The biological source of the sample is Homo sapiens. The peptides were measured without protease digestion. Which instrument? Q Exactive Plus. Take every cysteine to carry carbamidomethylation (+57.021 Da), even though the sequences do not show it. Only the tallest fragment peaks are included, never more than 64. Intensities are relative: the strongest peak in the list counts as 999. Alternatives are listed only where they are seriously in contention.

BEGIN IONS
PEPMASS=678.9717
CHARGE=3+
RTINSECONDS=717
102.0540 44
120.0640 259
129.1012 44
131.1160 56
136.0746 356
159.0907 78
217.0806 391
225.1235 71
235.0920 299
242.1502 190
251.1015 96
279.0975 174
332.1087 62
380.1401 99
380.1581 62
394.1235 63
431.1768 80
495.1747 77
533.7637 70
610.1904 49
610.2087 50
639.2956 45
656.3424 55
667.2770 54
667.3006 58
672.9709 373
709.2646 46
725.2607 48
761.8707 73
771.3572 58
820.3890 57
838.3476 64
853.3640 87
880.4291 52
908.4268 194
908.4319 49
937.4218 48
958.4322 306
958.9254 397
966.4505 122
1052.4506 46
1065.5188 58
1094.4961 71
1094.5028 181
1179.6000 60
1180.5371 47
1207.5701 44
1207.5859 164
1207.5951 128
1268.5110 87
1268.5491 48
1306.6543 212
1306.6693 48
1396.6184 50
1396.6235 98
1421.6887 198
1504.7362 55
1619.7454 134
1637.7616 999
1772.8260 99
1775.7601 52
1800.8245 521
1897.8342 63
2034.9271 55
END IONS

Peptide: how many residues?
Length: 17 residues.

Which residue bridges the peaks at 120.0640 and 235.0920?
The gap equals 115.0280 and corresponds to aspartate (D), which has a residue mass of 115.0269.

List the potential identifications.
LQKGNDDHWIVDTDYDT [99%]

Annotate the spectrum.
  102.0540 y1-H2O
  120.0640 y1
  136.0746 imm Y
  159.0907 imm W
  217.0806 y2-H2O
  225.1235 b2-NH3
  235.0920 y2
  242.1502 b2
  251.1015 internal DY-CO
  279.0975 internal DY
  332.1087 internal DTD
  380.1401 y3-H2O
  394.1235 internal DYD
  431.1768 internal VDTD
  495.1747 y4-H2O
  656.3424 b6
  672.9709 p-H2O+++
  761.8707 b13++
  771.3572 b7
  880.4291 a8
  908.4268 b8
  958.4322 b16++
  958.9254 b16++ iso1
  1094.5028 b9
  1179.6000 a10
  1207.5859 b10
  1306.6543 b11
  1421.6887 b12
  1504.7362 b13-H2O
  1619.7454 b14-H2O
  1637.7616 b14
  1772.8260 a15
  1775.7601 y15-H2O
  1800.8245 b15
  1897.8342 b16-H2O

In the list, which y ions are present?
y1 and y2.

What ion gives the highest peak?
m/z 1637.7616 is labelled b14, which refers to the first 14 residues (LQKGNDDHWIVDTD), charge 1+.

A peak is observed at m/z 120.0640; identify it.
The peak at m/z 120.0640 comes from y1, that is, the last residue (T), charge 1+.

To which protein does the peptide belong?
Retinol-binding protein 4 (RBP4, P02753), residues 115 to 131.